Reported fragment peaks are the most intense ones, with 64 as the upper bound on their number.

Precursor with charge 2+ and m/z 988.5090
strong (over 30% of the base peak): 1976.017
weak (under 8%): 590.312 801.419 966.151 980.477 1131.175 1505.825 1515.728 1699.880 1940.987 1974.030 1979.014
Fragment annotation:
mz,ion
801.419,y8
1699.880,y16
1976.017,prec
Plausible peptides: {"YLGKQLQSEQPQTAAARS": "60%"}
Measured neutral mass: 1975.003 Da

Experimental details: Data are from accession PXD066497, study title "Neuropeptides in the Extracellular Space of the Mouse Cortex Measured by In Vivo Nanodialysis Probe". The sample comes from Mus musculus. Take into account that no protease digestion was applied to these peptides. The instrument used was timsTOF Pro.